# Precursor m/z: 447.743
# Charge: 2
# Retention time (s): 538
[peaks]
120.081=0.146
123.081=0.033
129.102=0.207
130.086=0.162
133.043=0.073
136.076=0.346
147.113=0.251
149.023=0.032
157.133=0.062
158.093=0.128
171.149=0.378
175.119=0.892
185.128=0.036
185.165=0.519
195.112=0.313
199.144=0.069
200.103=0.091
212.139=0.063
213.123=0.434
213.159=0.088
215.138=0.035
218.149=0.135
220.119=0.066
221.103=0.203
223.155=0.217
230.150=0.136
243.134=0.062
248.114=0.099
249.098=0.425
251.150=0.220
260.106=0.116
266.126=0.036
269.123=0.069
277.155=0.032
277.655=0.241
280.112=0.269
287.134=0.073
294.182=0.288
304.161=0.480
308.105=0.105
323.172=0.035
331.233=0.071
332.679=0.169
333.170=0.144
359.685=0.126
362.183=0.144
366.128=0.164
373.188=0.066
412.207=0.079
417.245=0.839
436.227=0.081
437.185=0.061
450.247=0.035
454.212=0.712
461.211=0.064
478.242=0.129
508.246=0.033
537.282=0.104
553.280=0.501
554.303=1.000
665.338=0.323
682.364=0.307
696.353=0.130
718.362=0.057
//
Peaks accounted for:
m/z 554.303: y4+
m/z 175.119: y1+
m/z 417.245: y3+
m/z 304.161: y2+
m/z 213.123: b2+
m/z 665.338: y5-NH3+
m/z 195.112: b2-H2O+
m/z 682.364: y5+
m/z 277.655: y4++
m/z 251.150: internal-HI
m/z 223.155: internal-HI-CO
m/z 332.679: y5-H2O++
m/z 333.170: y5-NH3++
m/z 478.242: b4+
m/z 158.093: y1-NH3+
m/z 537.282: y4-NH3+
m/z 200.103: internal-AQ
m/z 287.134: y2-NH3+
m/z 461.211: b4-NH3+
m/z 243.134: internal-IE
m/z 185.128: a2+
m/z 266.126: internal-QH
m/z 215.138: internal-IE-CO
m/z 323.172: b3-H2O+
m/z 450.247: a4+
Peptide candidates:
  [+27.9949]-LAQHIER	high, 90%
PTMs: formylation on the N-terminus; Molecular formula: C38H63N13O12; Calculated mass: 893.4719 Da; Matched intensity: 49%; Bonds covered: 5 of 6; Observed mass: 893.471 Da; Stretches of unproven order: L1-A2

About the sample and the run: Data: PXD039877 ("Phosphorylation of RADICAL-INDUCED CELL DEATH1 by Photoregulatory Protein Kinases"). The sample was prepared from Arabidopsis thaliana. Sample conditions: material: recombinant GST-RCD1 protein; treatment: in vitro kinase assay with GST-PPK1; extract: TiO2 phosphopeptide enrichment. Digestion enzyme: trypsin. These are HCD spectra acquired on Q Exactive HF.